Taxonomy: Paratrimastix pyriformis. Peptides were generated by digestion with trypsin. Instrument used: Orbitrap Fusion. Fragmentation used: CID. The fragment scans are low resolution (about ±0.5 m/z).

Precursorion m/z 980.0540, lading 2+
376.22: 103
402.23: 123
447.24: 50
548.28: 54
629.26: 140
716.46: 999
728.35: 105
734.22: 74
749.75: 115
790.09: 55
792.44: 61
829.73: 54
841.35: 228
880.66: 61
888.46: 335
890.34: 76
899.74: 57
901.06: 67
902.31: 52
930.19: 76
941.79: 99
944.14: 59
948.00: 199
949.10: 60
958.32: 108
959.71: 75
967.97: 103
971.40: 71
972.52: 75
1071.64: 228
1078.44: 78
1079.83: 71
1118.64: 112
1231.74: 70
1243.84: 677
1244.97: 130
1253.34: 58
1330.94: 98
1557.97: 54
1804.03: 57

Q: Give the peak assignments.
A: 376.22 (y1), 447.24 (y2), 548.28 (y3), 716.46 (y5), 888.46 (y7), 1118.64 (y9), 1231.74 (y10), 1330.94 (y11), 1557.97 (y13), 402.23 (b2), 629.26 (b4), 728.35 (b5), 841.35 (b6), 972.52 (b7), 1071.64 (b8), 1243.84 (b10), 1244.97 (b10 isotope)

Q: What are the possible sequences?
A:
* (+229.16)-GDINVLMVGDPATAK(+229.16)	99%

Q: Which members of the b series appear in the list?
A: b2, b4, b5, b6, b7, b8 and b10.

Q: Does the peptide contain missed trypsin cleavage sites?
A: None.